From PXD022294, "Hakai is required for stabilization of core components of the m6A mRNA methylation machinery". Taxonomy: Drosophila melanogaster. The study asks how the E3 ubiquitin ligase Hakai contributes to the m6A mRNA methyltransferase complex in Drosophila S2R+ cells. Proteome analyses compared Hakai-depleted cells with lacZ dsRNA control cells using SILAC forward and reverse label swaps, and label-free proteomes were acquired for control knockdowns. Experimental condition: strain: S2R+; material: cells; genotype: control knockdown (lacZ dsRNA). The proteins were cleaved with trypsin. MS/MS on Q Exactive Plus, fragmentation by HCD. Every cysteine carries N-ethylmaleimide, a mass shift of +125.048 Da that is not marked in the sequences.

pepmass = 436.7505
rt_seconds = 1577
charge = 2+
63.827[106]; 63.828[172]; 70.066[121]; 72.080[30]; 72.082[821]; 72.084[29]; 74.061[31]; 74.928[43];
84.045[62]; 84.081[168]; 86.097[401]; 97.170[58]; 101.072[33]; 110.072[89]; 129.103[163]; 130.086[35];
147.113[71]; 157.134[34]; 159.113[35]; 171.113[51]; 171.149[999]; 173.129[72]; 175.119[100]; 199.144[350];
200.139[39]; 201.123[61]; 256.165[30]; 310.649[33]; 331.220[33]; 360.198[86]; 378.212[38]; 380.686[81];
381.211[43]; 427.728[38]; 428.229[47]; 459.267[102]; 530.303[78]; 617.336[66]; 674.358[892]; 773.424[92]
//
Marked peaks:
mz,ion
72.082,immonium V
84.045,immonium Q-NH3
101.072,immonium Q
171.113,internal-AV
171.149,a2
175.119,y1
199.144,b2
256.165,b3
360.198,y3
378.212,y8-H2O 2+
459.267,y4
530.303,y5
617.336,y6
674.358,y7
773.424,y8
Putative IDs:
1. VVGSAVGQR (99%)
Calculated mass: 871.4876 Da | Precursor mass error: -1.3 ppm | Cleavages seen: 7 of 8 | Protein: GH15225p (Ulp1, Q9VWK5) | Measured neutral mass: 871.486 Da